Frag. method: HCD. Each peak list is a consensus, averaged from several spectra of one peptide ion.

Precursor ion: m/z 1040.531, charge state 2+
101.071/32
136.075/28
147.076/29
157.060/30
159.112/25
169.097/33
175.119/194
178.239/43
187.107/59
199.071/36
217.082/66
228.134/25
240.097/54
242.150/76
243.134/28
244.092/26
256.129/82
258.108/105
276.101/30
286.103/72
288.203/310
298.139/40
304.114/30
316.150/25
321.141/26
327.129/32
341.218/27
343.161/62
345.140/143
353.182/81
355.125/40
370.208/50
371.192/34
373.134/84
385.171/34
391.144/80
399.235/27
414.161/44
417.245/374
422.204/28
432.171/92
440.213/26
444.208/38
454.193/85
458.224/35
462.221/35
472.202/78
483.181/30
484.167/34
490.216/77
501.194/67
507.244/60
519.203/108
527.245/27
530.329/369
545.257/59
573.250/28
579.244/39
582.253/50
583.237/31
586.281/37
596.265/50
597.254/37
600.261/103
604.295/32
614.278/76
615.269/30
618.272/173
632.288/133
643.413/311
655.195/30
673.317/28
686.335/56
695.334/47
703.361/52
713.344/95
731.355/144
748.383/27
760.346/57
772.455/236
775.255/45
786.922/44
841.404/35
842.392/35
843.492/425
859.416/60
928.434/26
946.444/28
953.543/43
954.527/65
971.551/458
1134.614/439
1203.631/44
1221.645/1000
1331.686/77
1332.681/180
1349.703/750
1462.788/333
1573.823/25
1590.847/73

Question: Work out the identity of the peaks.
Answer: y1 +R at 175.119, y2 +L at 288.203, y3 +E at 417.245, y4 +I at 530.329, y5 +I at 643.413, y6 +E at 772.455, y7 +A at 843.492, y8 +Q at 971.551, y9 +Y at 1134.614, y10 +S at 1221.645, y11 +Q at 1349.703, y12 +L at 1462.788, y13 +Q at 1590.847, b2 +VS at 187.107, b5 +SSE at 490.216, b6 +Q at 618.272, b7 +L at 731.355, b8 +Q at 859.416, b9 +S at 946.444, y3-H2O at 399.235, y8-H2O at 953.543, y8-NH3 at 954.527, y10-H2O at 1203.631, y11-H2O at 1331.686, y11-NH3 at 1332.681, y13-NH3 at 1573.823, y13-H2O²⁺ at 786.922, b2-H2O at 169.097, b3-H2O at 256.129, b4-H2O at 343.161, b5-H2O at 472.202, b6-H2O at 600.261, b7-H2O at 713.344, b8-H2O at 841.404, b8-NH3 at 842.392, b9-H2O at 928.434, a2 at 159.112, a5 at 462.221, a7 at 703.361, int SE-H2O at 199.071, int SE at 217.082, int EQ-H2O at 240.097, int QL at 242.150, int EI at 243.134, int EQ at 258.108, int SSE-H2O at 286.103, int SSE at 304.114, int SEQ-H2O at 327.129, int SEQ at 345.140, int EQL-H2O at 353.182, int QLQ at 370.208, int EQL at 371.192, int SSSE at 391.144, int SSEQ at 432.171, int SEQL at 458.224, Imm-Q at 101.071, Imm-Y at 136.075

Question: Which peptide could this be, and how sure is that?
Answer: VSSSEQLQSYQAEIIELR
Match probability: 99%
Lower-ranked matches: none

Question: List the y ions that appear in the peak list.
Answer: y1, y2, y3, y4, y5, y6, y7, y8, y9, y10, y11, y12 and y13.

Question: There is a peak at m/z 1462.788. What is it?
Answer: Ion y12 is the peak at m/z 1462.788: the last 12 residues (LQSYQAEIIELR), charge 1+.